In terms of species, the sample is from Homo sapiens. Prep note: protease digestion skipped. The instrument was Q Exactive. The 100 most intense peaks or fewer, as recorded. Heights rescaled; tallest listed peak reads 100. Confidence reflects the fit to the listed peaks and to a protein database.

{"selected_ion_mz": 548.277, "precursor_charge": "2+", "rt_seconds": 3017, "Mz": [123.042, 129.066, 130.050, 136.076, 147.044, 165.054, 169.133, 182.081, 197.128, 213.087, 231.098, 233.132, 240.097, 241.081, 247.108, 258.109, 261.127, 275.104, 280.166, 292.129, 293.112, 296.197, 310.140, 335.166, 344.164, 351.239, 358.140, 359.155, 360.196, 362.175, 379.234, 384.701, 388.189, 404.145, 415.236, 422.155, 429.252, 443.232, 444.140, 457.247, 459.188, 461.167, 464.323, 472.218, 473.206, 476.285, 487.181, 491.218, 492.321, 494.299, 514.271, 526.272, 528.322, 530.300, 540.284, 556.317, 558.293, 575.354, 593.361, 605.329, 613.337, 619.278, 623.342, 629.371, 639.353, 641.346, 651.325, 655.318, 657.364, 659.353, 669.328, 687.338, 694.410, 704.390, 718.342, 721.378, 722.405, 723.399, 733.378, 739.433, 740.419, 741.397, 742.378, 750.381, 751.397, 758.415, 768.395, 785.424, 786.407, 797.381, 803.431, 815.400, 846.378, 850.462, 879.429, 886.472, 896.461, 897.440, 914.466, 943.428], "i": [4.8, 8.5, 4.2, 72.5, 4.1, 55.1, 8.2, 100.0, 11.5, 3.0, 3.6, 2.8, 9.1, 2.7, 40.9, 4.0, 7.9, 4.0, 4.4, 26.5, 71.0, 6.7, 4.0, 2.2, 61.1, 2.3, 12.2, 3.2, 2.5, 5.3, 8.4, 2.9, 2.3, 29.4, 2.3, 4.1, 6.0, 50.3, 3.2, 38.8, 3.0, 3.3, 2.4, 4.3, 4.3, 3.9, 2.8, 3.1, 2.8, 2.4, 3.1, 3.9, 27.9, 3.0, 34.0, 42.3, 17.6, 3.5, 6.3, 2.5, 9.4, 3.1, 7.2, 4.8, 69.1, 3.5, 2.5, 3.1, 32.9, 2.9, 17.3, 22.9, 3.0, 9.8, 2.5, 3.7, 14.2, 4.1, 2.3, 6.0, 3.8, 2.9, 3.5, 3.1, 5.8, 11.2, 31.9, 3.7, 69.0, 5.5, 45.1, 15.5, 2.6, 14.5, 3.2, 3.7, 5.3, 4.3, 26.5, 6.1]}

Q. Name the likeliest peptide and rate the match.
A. VPVM[Oxidation]LTEQY (prob. 0.95)

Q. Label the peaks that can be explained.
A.
mz,ion
182.081,y1
310.140,y2
197.128,b2
296.197,b3
443.232,b4
556.317,b5
657.364,b6
786.407,b7
914.466,b8
292.129,y2-18
293.112,y2-17
422.155,y3-17
379.234,b4-64
492.321,b5-64
639.353,b6-18
722.405,b7-64
768.395,b7-18
850.462,b8-64
896.461,b8-18
897.440,b8-17
169.133,a2
415.236,a4
528.322,a5
629.371,a6
758.415,a7
886.472,a8
213.087,int TE-18
231.098,int TE
233.132,int M[Oxidation]L-28
240.097,int EQ-18
258.109,int EQ
261.127,int M[Oxidation]L
344.164,int PVM[Oxidation]
359.155,int TEQ
360.196,int VM[Oxidation]L
362.175,int M[Oxidation]LT
457.247,int PVM[Oxidation]L
491.218,int M[Oxidation]LTE
558.293,int PVM[Oxidation]LT
687.338,int PVM[Oxidation]LTE
136.076,immonium Y

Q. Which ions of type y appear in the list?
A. y1 and y2.

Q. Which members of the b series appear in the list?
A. b2, b3, b4, b5, b6, b7 and b8.

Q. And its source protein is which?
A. Isochorismatase domain-containing protein 2 (ISOC2, Q96AB3), residues 53 to 61.